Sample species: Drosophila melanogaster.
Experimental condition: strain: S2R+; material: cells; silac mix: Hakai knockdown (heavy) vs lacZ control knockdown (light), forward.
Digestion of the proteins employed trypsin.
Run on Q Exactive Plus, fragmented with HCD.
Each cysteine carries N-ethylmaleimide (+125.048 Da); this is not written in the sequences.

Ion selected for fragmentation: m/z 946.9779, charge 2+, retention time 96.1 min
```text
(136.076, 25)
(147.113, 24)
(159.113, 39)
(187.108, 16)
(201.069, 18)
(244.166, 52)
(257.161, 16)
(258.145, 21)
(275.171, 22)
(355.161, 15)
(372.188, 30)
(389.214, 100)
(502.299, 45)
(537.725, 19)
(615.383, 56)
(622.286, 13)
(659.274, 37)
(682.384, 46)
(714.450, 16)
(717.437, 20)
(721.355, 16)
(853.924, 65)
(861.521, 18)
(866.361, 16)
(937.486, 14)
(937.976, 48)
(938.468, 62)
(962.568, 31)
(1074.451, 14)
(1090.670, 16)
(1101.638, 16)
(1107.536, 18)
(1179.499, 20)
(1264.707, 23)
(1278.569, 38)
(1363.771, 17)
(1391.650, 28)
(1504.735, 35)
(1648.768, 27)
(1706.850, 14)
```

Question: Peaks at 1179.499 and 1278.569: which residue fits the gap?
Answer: The spacing of 99.070 matches valine (V), whose residue mass is 99.068.

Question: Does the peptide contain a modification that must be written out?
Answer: None.

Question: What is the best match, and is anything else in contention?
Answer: SVCDGTDKTFVLINQK
ID confidence: 0.99

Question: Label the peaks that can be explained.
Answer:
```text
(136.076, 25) ?
(147.113, 24) y1
(159.113, 39) a2
(187.108, 16) b2
(201.069, 18) ?
(244.166, 52) ?
(257.161, 16) y2-18
(258.145, 21) y2-17
(275.171, 22) y2
(355.161, 15) ?
(372.188, 30) y3-17
(389.214, 100) y3
(502.299, 45) y4
(537.725, 19) ?
(615.383, 56) y5
(622.286, 13) ?
(659.274, 37) ?
(682.384, 46) y12(2+)
(714.450, 16) y6
(717.437, 20) ?
(721.355, 16) ?
(853.924, 65) y14(2+)
(861.521, 18) y7
(866.361, 16) ?
(937.486, 14) ?
(937.976, 48) p-18(2+)
(938.468, 62) p-17(2+)
(962.568, 31) y8
(1074.451, 14) ?
(1090.670, 16) y9
(1101.638, 16) ?
(1107.536, 18) ?
(1179.499, 20) b10
(1264.707, 23) ?
(1278.569, 38) b11
(1363.771, 17) y12
(1391.650, 28) b12
(1504.735, 35) b13
(1648.768, 27) ?
(1706.850, 14) y14
```